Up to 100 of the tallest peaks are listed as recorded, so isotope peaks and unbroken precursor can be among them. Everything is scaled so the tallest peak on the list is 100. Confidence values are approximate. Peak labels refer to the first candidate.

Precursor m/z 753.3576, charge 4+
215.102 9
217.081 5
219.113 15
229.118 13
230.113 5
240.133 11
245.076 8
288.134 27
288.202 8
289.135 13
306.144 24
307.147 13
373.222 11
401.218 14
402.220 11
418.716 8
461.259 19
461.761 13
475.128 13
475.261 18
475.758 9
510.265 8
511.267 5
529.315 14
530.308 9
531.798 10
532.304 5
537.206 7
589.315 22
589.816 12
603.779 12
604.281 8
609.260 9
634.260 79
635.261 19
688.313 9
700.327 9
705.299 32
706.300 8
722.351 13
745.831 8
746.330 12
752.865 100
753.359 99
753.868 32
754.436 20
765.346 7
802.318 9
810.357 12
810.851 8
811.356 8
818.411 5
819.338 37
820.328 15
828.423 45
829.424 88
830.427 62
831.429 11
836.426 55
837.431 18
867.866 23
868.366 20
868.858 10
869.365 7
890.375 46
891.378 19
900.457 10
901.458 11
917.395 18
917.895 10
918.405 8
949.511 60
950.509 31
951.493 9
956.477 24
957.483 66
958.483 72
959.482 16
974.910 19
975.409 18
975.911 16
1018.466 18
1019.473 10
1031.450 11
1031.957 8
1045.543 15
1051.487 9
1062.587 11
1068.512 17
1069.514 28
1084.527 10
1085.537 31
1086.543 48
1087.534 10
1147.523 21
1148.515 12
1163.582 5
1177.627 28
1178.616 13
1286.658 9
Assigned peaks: y4 = 537.206; y5 +P = 634.260; y6 +A = 705.299; y7 +N = 819.338; y8 +A = 890.375; y9 +K = 1018.466; y10 +E = 1147.523; y12²⁺ +DI = 688.313; y13²⁺ +D = 745.831; y14²⁺ +E = 810.357; y15²⁺ +D = 867.866; y16²⁺ +V = 917.395; y17²⁺ +D = 974.910; y18²⁺ +L = 1031.450; b8 = 836.426; b8²⁺ = 418.716; b9 +I = 949.511; b9²⁺ = 475.261; b10 +L = 1062.587; b10²⁺ = 531.798; b11 +D = 1177.627; b11²⁺ = 589.315; b15²⁺ = 818.411; y3-NH3²⁺ = 217.081; y7-NH3 = 802.318; p⁴⁺ = 753.359; internal DEDD = 475.128; b9²⁺+i = 475.758; b10²⁺+i = 532.304; b11²⁺+i = 589.816; y5+i = 635.261; y6+i = 706.300; y13²⁺+i = 746.330; y14²⁺+i = 810.851; y14²⁺+2i = 811.356; b8+i = 837.431; y15²⁺+i = 868.366; y8+i = 891.378; y16²⁺+i = 917.895; y16²⁺+2i = 918.405; b9+i = 950.509; y17²⁺+i = 975.409; y17²⁺+2i = 975.911; y9+i = 1019.473; y18²⁺+i = 1031.957
Candidates, best first: {"VKLDHDGAILDVDEDDIEKANAPSC[Carbamidomethyl]DR": "99%"}
Modified residues: carbamidomethylation on C25; Molecular formula: C124H200N36O49S; Mass error: +0.9 ppm; Bond coverage: 15 of 26; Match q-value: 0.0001; Protein match: Unconventional myosin-XVIIIa (Myo18a, Q9JMH9); Taxon: Mus musculus

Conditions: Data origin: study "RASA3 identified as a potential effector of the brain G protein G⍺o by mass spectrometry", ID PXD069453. Origin (species): Mus musculus. Peptides were generated by digestion with trypsin. The instrument was Q Exactive Plus, and the fragmentation method was HCD.